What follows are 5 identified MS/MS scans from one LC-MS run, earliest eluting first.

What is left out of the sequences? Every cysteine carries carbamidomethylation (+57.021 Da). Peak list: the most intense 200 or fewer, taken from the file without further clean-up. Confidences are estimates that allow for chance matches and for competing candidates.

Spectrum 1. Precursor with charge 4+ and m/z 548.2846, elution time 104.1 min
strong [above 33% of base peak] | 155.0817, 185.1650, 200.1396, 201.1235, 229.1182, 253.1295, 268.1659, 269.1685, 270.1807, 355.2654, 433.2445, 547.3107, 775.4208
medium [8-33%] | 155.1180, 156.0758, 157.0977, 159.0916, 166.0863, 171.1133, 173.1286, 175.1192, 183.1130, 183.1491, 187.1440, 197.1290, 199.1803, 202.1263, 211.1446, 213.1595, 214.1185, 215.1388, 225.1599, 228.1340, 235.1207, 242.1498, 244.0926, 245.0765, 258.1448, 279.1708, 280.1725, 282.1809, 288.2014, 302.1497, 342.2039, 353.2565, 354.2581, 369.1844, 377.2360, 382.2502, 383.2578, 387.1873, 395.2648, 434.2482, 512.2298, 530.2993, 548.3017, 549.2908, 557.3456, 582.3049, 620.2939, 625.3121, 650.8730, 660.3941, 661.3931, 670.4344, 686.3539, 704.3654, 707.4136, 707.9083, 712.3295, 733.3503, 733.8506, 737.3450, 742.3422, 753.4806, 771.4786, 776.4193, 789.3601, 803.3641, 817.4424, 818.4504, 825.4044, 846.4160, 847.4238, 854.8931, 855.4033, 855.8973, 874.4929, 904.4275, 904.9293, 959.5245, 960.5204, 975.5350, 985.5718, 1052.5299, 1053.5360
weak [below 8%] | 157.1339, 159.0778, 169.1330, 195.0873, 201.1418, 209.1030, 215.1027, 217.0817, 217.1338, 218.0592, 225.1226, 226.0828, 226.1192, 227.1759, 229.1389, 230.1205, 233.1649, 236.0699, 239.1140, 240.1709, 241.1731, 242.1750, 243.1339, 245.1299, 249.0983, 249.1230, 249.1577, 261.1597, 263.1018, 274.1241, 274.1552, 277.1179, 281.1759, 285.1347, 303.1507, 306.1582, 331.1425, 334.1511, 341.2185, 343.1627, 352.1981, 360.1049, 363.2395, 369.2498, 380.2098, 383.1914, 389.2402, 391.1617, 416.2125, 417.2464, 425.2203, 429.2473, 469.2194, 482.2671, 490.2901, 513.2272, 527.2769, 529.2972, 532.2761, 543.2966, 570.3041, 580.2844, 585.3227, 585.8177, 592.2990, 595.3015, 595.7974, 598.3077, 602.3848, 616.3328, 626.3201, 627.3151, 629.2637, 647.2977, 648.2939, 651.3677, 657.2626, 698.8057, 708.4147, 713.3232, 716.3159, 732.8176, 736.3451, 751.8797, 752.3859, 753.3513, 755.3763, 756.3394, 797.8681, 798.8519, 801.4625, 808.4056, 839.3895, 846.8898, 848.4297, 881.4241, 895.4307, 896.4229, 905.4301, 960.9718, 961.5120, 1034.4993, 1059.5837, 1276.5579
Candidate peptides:
1) LGVLVNEFEHPFHTHPGFL (prob. 0.99)
Mass error: +1.6 ppm | Matched intensity: 16% | Protein: Dynamin-type G domain-containing protein (NEMVEDRAFT_v1g101013, A7S1L1) | Termini: one end was not made by the enzyme
Ion assignments:
171.1133  b2
261.1597  y2-H2O
270.1807  b3
279.1708  y2
383.2578  b4
433.2445  y4
434.2482  y4 M+1
570.3041  y5
595.3015  y10^2
707.4136  b7-H2O
708.4147  b7-H2O M+1
733.3503  y12^2
733.8506  y12^2 M+1
751.8797  b13-NH3^2
752.3859  b13-NH3^2 M+1
797.8681  y13^2
808.4056  y7
854.8931  y14^2
895.4307  y15-H2O^2
904.4275  y15^2
904.9293  y15^2 M+1
905.4301  y15^2 M+2
960.9718  y16^2
1034.4993  y9-H2O
1052.5299  y9
1053.5360  y9 M+1

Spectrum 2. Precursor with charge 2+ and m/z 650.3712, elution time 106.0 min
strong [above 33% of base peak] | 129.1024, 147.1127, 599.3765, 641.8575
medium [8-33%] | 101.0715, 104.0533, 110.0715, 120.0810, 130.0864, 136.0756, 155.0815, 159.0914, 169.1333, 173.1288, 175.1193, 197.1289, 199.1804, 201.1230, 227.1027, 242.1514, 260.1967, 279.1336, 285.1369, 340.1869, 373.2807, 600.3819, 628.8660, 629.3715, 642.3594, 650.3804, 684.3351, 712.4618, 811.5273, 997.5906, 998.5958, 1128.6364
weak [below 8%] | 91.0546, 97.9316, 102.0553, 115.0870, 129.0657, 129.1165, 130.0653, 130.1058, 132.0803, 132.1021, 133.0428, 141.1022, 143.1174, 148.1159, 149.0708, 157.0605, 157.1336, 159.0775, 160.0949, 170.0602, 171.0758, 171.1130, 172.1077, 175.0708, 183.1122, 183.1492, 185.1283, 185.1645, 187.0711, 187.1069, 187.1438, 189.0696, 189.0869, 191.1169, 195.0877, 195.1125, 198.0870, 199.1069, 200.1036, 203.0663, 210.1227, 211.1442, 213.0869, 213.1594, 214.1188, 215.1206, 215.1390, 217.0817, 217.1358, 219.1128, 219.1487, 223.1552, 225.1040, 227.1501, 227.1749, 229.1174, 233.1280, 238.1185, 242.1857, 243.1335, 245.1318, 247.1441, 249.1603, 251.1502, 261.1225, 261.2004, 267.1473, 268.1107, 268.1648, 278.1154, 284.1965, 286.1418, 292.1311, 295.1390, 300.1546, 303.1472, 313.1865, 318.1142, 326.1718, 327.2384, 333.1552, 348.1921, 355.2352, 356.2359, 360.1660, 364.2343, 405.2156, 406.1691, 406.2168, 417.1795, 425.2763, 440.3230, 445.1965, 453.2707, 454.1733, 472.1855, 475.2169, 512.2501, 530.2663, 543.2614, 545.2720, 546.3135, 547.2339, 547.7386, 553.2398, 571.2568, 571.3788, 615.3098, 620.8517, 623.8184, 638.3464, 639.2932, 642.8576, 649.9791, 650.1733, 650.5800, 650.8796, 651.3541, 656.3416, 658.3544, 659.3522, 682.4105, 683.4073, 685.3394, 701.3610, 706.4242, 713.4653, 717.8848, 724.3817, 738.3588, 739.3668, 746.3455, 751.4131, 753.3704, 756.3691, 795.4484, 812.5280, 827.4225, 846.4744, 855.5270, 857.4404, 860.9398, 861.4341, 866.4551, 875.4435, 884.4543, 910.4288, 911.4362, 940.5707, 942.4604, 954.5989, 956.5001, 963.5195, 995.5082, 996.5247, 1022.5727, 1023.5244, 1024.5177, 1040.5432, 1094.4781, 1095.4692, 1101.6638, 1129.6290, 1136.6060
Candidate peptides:
1) [Carbamyl]-KMGEVIPELLK (prob. 0.90)
Mass error: +0.8 ppm | Matched intensity: 44%
Ion assignments:
102.0553  Imm-E
104.0533  Imm-M
129.1024  y1-H2O
130.0864  y1-NH3
147.1127  y1
148.1159  y1 M+1
172.1077  b1
242.1857  y2-H2O
260.1967  y2
261.2004  y2 M+1
285.1369  b2-H2O
286.1418  internal-GEV
303.1472  b2
318.1142  internal-MGE
340.1869  internal-IPE
360.1660  b3
373.2807  y3
417.1795  internal-MGEV
453.2707  internal-IPEL
472.1855  b4-NH3
571.2568  b5-NH3
599.3765  y5
600.3819  y5 M+1
641.8575  precursor-NH3^2
642.3594  precursor-NH3^2 M+1
642.8576  precursor-NH3^2 M+2
684.3351  b6-NH3
685.3394  b6-NH3 M+1
701.3610  b6
712.4618  y6
713.4653  y6 M+1
811.5273  y7
812.5280  y7 M+1
910.4288  b8-NH3
911.4362  b8-NH3 M+1
940.5707  y8
997.5906  y9
998.5958  y9 M+1
1023.5244  b9-NH3
1040.5432  b9
1128.6364  y10
1136.6060  b10-NH3

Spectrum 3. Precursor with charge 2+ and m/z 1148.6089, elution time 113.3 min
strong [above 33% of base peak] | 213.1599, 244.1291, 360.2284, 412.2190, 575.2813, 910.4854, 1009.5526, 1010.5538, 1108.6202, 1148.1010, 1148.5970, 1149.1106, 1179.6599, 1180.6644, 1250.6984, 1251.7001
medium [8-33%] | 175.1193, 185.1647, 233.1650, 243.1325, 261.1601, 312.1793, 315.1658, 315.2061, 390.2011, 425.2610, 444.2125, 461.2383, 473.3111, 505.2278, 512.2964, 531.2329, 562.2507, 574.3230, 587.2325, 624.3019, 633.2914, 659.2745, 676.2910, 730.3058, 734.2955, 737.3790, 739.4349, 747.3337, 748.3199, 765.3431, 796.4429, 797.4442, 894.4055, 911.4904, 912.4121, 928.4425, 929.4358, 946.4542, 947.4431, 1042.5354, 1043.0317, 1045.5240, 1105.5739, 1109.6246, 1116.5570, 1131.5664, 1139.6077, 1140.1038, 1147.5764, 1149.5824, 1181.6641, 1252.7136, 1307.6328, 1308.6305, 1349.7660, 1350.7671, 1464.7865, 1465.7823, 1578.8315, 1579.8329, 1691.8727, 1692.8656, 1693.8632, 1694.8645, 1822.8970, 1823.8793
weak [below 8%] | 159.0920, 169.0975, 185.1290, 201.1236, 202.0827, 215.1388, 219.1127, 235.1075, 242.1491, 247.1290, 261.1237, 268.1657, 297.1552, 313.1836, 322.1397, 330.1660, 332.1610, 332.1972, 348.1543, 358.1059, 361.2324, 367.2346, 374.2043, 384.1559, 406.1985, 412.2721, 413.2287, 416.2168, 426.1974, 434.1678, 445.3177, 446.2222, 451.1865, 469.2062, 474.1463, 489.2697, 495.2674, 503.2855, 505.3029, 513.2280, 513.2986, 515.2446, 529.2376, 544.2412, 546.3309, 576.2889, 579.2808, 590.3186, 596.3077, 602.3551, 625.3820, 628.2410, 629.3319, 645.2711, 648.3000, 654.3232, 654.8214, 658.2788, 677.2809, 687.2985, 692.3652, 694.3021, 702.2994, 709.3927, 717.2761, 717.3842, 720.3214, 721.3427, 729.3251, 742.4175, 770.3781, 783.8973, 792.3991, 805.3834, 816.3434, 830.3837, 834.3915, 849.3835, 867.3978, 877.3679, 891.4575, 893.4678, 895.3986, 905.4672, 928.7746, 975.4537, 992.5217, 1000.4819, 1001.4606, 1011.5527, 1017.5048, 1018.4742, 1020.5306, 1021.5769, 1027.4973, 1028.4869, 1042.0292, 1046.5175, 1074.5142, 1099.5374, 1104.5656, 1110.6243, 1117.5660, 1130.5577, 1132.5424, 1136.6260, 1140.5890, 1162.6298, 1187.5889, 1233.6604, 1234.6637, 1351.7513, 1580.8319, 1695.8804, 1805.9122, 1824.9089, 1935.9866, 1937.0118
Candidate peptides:
1) VIFLEDNDVAAVVNGNLSIHR as its M+1 isotope (prob. 0.99)
Matched intensity: 57% | Protein: glutamine--fructose-6-phosphate transaminase (isomerizing) (NEMVEDRAFT_v1g175439, A7SXV0)
Ion assignments:
175.1193  y1
185.1647  a2
201.1236  internal-LS
213.1599  b2
215.1388  internal-LE-CO
233.1650  internal-IF-CO
242.1491  internal-VAA
243.1325  internal-LE
261.1601  internal-IF
297.1552  internal-NLS-H2O
312.1793  y2
313.1836  y2 M+1
315.1658  internal-NLS
360.2284  b3
361.2324  b3 M+1
390.2011  internal-FLE
425.2610  y3
445.3177  a4
473.3111  b4
474.1463  internal-EDND
495.2674  y4-NH3
503.2855  internal-IFLE
505.2278  internal-FLED
512.2964  y4
513.2986  y4 M+1
602.3551  b5
625.3820  y5
717.3842  b6
796.4429  y7
797.4442  y7 M+1
893.4678  y8-NH3
910.4854  y8
911.4904  y8 M+1
928.4425  b8-H2O
946.4542  b8
992.5217  y9-NH3
1009.5526  y9
1010.5538  y9 M+1
1011.5527  y9 M+2
1027.4973  b9-H2O
1028.4869  b9-NH3
1042.0292  y19^2
1042.5354  y19^2 M+1
1043.0317  y19^2 M+2
1045.5240  b9
1099.5374  b10-NH3
1108.6202  y10
1109.6246  y10 M+1
1110.6243  y10 M+2
1116.5570  b10
1117.5660  b10 M+1
1139.6077  precursor-NH3^2
1140.1038  precursor-NH3^2 M+1
1148.1010  precursor^2
1148.5970  precursor^2 M+1
1162.6298  y11-NH3
1179.6599  y11
1180.6644  y11 M+1
1181.6641  y11 M+2
1187.5889  b11
1233.6604  y12-NH3
1234.6637  y12-NH3 M+1
1250.6984  y12
1251.7001  y12 M+1
1252.7136  y12 M+2
1349.7660  y13
1350.7671  y13 M+1
1464.7865  y14
1465.7823  y14 M+1
1578.8315  y15
1579.8329  y15 M+1
1580.8319  y15 M+2
1693.8632  y16
1694.8645  y16 M+1
1695.8804  y16 M+2
1822.8970  y17
1935.9866  y18

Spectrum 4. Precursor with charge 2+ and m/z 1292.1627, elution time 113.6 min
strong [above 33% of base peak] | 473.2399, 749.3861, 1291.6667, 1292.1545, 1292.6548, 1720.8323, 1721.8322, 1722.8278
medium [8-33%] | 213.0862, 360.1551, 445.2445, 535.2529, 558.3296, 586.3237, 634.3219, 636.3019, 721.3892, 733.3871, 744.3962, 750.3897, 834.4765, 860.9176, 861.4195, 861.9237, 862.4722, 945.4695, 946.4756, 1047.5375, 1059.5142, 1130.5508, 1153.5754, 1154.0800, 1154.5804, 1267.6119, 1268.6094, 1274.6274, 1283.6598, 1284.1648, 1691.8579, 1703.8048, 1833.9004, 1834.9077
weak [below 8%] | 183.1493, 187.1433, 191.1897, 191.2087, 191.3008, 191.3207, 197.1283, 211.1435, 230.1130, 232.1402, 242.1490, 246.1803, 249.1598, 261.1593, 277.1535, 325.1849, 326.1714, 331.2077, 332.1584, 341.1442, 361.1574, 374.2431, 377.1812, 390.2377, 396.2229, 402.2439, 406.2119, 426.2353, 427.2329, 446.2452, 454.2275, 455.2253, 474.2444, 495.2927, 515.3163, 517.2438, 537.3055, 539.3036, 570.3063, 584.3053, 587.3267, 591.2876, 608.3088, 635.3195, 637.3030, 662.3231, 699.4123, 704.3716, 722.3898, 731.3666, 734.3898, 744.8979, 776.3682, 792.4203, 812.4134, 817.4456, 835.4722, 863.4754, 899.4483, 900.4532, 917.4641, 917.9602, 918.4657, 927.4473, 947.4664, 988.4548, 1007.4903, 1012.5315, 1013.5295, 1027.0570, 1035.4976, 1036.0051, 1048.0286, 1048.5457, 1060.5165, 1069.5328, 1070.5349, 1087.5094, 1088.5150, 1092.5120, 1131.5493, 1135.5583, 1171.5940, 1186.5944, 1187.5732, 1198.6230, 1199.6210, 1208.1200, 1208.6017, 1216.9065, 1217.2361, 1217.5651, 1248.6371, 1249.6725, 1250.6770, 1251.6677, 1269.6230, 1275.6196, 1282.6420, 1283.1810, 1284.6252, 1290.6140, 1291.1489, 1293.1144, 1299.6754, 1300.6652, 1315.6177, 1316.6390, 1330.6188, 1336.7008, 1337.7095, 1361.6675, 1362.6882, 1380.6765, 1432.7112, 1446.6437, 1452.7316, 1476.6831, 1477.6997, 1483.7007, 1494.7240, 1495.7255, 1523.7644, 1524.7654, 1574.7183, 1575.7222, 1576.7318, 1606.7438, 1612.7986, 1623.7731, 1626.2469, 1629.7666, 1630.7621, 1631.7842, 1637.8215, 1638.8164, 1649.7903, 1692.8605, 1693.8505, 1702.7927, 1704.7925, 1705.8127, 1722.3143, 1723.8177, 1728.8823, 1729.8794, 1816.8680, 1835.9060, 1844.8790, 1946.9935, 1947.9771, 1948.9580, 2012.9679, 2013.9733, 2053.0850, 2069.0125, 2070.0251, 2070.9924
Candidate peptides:
1) YLPDFLIPENIHANPDVVECVK as its M+1 isotope (prob. 0.90)
Matched intensity: 56% | Protein: Glycerol-3-phosphate dehydrogenase [NAD(+)] (NEMVEDRAFT_v1g211642, A7SFV6)
Ion assignments:
183.1493  internal-LP-CO
211.1435  internal-LP
213.0862  internal-PD
246.1803  y2
249.1598  a2
261.1593  internal-FL
277.1535  b2
326.1714  internal-LPD
341.1442  internal-PEN
360.1551  internal-PDF
361.1574  internal-PDF M+1
374.2431  internal-FLI
406.2119  y3
454.2275  internal-IPEN
473.2399  internal-LPDF
474.2444  internal-LPDF M+1
517.2438  y4-H2O
535.2529  y4
586.3237  internal-PDFLI
587.3267  internal-PDFLI M+1
591.2876  internal-PENIH
608.3088  a5
634.3219  y5
635.3195  y5 M+1
636.3019  b5
637.3030  b5 M+1
662.3231  internal-PENIHA
721.3892  a6
722.3898  a6 M+1
731.3666  b6-H2O
733.3871  y6
734.3898  y6 M+1
749.3861  b6
750.3897  b6 M+1
834.4765  a7
860.9176  y15^2
861.4195  y15^2 M+1
861.9237  y15^2 M+2
862.4722  b7
863.4754  b7 M+1
917.4641  y16^2
917.9602  y16^2 M+1
918.4657  y16^2 M+2
927.4473  y8-H2O
945.4695  y8
946.4756  y8 M+1
1047.5375  y18^2
1059.5142  y9
1060.5165  y9 M+1
1130.5508  y10
1131.5493  y10 M+1
1153.5754  y20^2
1154.0800  y20^2 M+1
1154.5804  y20^2 M+2
1267.6119  y11
1268.6094  y11 M+1
1269.6230  y11 M+2
1282.6420  precursor-H2O^2
1362.6882  y12-H2O
1380.6765  y12
1452.7316  b12
1477.6997  y13-NH3
1494.7240  y13
1495.7255  y13 M+1
1606.7438  y14-NH3
1623.7731  y14
1637.8215  b14
1638.8164  b14 M+1
1703.8048  y15-NH3
1720.8323  y15
1721.8322  y15 M+1
1722.8278  y15 M+2
1723.8177  y15 M+3
1816.8680  y16-NH3
1833.9004  y16
1834.9077  y16 M+1
1835.9060  y16 M+2
1946.9935  y17

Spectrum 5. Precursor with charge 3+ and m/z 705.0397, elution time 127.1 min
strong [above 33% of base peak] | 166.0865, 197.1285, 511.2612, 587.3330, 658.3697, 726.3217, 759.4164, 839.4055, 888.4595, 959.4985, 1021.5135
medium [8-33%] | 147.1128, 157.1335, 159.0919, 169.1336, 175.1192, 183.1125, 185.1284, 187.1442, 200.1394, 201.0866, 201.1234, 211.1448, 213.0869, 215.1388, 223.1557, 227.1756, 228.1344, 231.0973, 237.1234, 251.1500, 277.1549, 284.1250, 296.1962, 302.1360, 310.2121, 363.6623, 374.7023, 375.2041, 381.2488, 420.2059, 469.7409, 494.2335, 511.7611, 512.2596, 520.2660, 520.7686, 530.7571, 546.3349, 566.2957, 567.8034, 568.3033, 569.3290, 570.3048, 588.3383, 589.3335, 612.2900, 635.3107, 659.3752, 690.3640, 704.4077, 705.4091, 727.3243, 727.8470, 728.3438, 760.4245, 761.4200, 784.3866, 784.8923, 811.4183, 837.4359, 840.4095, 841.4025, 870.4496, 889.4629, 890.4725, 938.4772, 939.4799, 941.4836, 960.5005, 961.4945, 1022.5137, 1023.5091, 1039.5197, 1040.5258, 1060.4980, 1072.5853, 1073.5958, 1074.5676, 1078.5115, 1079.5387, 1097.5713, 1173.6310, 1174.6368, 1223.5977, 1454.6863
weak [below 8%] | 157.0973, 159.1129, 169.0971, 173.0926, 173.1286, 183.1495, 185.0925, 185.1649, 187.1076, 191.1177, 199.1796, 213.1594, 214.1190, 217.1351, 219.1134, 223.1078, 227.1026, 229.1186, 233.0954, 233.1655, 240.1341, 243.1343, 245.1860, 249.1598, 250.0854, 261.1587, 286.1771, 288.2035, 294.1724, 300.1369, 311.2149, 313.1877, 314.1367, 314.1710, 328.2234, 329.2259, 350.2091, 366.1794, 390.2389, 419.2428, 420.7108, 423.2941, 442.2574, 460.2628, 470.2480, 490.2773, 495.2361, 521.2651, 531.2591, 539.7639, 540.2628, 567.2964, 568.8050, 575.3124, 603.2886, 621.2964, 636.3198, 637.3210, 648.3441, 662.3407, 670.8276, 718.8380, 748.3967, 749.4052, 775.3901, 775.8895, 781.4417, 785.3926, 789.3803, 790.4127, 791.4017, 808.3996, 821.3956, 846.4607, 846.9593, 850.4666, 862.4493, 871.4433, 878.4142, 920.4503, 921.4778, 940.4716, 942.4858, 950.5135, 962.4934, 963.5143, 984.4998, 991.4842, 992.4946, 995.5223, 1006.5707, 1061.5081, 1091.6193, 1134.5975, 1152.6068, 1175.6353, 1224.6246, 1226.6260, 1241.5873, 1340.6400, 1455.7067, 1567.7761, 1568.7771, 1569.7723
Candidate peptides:
1) HLSVECIVTLAETAPAMIR as its M+2 isotope (prob. 0.99)
Matched intensity: 61% | Protein: Importin-5 (NEMVEDRAFT_v1g235624, A7SKV7)
Ion assignments:
157.1335  internal-LA-CO
159.1129  internal-SV-CO
169.0971  internal-AP
173.0926  internal-TA
173.1286  internal-LS-CO
175.1192  y1
183.1125  internal-LS-H2O
185.1284  internal-LA
185.1649  internal-IV-CO
187.1076  internal-SV
187.1442  internal-TL-CO
197.1285  internal-TL-H2O
201.0866  internal-AE
201.1234  internal-LS
213.0869  internal-ET-H2O
213.1594  internal-IV
215.1388  internal-TL
223.1557  a2
229.1186  internal-VE
231.0973  internal-ET
240.1341  internal-APA
251.1500  b2
284.1250  internal-AET-H2O
286.1771  internal-TLA
288.2035  y2
294.1724  y5^2
300.1369  internal-PAM
302.1360  internal-AET
314.1710  internal-LAE
363.6623  b6^2
419.2428  y3
420.2059  b7^2
420.7108  b7^2 M+1
469.7409  b8^2
490.2773  y4
511.2612  b9-H2O^2
511.7611  b9-H2O^2 M+1
512.2596  b9-H2O^2 M+2
520.2660  b9^2
520.7686  b9^2 M+1
521.2651  b9^2 M+2
566.2957  b5
567.2964  b5 M+1
567.8034  b10-H2O^2
568.3033  b10-H2O^2 M+1
568.8050  b10-H2O^2 M+2
570.3048  y5-NH3
587.3330  y5
588.3383  y5 M+1
658.3697  y6
659.3752  y6 M+1
726.3217  b6
727.3243  b6 M+1
759.4164  y7
760.4245  y7 M+1
811.4183  b15^2
821.3956  b7-H2O
839.4055  b7
840.4095  b7 M+1
870.4496  y8-H2O
888.4595  y8
889.4629  y8 M+1
890.4725  y8 M+2
938.4772  b8
939.4799  b8 M+1
941.4836  y9-H2O
942.4858  y9-H2O M+1
959.4985  y9
960.5005  y9 M+1
1021.5135  b9-H2O
1022.5137  b9-H2O M+1
1023.5091  b9-H2O M+2
1039.5197  b9
1040.5258  b9 M+1
1072.5853  y10
1073.5958  y10 M+1
1134.5975  b10-H2O
1152.6068  b10
1173.6310  y11
1174.6368  y11 M+1
1175.6353  y11 M+2

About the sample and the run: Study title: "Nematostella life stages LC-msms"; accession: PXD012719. The sample under study is from Nematostella vectensis. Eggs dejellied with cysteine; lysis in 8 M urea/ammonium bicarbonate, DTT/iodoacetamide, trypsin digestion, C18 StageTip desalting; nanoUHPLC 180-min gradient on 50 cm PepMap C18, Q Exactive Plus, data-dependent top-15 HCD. The peptides come from proteins digested with trypsin. Fragmented by HCD.